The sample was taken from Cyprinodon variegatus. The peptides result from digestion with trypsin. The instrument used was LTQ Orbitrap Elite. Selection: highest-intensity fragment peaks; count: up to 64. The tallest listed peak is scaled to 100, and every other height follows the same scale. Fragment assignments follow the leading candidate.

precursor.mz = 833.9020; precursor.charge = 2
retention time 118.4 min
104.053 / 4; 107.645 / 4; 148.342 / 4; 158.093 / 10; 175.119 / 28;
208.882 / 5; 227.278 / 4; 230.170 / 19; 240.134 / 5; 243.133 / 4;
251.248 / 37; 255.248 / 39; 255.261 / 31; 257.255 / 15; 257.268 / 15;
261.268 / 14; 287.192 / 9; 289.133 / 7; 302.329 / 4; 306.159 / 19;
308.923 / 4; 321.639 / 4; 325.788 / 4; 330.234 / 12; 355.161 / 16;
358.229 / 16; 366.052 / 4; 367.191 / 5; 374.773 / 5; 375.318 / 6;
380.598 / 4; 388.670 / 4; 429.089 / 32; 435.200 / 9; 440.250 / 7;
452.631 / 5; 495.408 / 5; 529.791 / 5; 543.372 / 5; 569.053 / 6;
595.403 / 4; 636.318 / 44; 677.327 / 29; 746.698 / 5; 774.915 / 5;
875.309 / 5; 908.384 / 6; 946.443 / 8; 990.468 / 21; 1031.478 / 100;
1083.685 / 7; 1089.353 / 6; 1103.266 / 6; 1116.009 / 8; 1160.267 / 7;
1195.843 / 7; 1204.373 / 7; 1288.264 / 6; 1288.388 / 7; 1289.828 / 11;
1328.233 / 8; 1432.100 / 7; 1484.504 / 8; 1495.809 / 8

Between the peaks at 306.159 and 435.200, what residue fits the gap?
The two peaks differ by 129.041; this matches glutamate (E), residue mass 129.043.

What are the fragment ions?
M immonium = 104.053, y1-NH3 = 158.093, y1 = 175.119, whole tag = 230.170, internal PAA = 240.134, internal LE = 243.133, b1 = 287.192, y2-NH3 = 289.133, y2 = 306.159, a2 = 330.234, internal DPAA = 355.161, b2 = 358.229, y3 = 435.200, b4 = 636.318, y5 = 677.327, b8 = 990.468, y9 = 1031.478

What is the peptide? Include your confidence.
[TMT6plex]-GAYDPAADLEEMR
Match probability: 99%
Runners-up: none found

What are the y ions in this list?
y1, y2, y3, y5 and y9.

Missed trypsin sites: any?
No.

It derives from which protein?
Solute carrier family 2 member 2 (A0A3Q2D7L1), residues 259 to 271 (not unique: other genes encoding it, 1).

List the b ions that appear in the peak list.
b1, b2, b4 and b8.